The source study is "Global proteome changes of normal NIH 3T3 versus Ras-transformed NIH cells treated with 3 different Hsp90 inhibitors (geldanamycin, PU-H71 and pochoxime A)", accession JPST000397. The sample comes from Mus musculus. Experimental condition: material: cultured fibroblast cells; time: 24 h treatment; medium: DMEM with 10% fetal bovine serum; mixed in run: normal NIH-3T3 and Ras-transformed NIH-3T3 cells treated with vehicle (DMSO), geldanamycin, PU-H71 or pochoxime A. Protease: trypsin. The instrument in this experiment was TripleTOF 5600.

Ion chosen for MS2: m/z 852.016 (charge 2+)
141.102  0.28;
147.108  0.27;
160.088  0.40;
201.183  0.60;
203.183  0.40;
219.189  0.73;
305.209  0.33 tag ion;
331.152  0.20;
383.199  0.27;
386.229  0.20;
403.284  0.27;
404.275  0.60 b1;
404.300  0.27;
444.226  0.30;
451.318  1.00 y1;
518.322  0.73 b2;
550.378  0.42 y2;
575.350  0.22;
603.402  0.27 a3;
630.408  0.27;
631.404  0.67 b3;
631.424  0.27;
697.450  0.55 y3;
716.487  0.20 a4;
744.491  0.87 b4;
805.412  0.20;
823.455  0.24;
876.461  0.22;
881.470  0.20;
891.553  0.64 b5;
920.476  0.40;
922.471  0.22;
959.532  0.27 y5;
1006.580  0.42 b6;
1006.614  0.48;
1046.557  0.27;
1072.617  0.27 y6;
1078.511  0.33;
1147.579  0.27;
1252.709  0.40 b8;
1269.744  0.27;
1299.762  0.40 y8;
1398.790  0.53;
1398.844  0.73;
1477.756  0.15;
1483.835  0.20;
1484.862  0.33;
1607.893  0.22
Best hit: [iTRAQ8plex]-VNILFDFVK[iTRAQ8plex] (prob. 0.99)
Mods: an iTRAQ 8-plex tag on the N-terminus and an iTRAQ 8-plex tag on K9 | Elemental formula: C68[13C]14H131N17[15N]2O19 | Matched intensity: 44% | Backbone bonds with an ion: 8 of 8 | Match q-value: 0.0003 | From protein: Eukaryotic translation initiation factor 5 (Eif5, P59325) | Residues: 238-246 | Species: Mus musculus